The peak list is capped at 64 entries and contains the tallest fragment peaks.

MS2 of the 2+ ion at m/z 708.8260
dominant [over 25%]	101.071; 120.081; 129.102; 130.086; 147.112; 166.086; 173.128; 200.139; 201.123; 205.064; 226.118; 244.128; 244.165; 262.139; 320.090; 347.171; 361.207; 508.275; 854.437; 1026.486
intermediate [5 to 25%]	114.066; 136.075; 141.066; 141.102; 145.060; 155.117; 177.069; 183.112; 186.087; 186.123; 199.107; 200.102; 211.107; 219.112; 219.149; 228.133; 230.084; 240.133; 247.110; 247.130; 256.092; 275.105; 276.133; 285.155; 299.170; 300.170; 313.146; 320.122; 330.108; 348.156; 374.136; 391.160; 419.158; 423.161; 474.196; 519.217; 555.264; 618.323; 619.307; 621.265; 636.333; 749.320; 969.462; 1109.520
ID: [+43.0058]-TVM[+15.9949]GDFAQFVDK
Estimated confidence: strong, 90%
Formula: C62H93N15O21S
Calculated mass: 1415.6391 Da
Share of listed intensity explained: 61%
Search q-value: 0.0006
Source protein: Albumin (Alb, P02770)
Assigned peaks:
m/z 101.07: Imm-Q
m/z 120.08: Imm-F
m/z 129.10: y1-H2O+
m/z 130.09: y1-NH3+
m/z 145.06: b1+
m/z 147.11: y1+
m/z 177.07: int(M[+15.9949]G-CO)
m/z 200.10: int(AQ)
m/z 205.06: int(M[+15.9949]G)
m/z 219.11: int(FA)
m/z 226.12: b2-H2O+
m/z 244.13: b2+
m/z 247.11: int(VM[+15.9949])
m/z 262.14: y2+
m/z 276.13: int(QF)
m/z 320.09: int(M[+15.9949]GD)
m/z 320.12: int(GDF)
m/z 347.17: int(FAQ)
m/z 361.21: y3+
m/z 391.16: b3+
m/z 419.16: int(VM[+15.9949]GD)
m/z 508.28: y4+
m/z 618.32: y5-H2O+
m/z 619.31: y5-NH3+
m/z 636.33: y5+
m/z 854.44: y7+
m/z 969.46: y8+
m/z 1026.49: y9+
m/z 1109.52: y10-CH4SO+

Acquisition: Material from Rattus norvegicus was analysed. Sample conditions: method: nanoLC-MS/MS, data-dependent acquisition, label-free. Digestion: trypsin.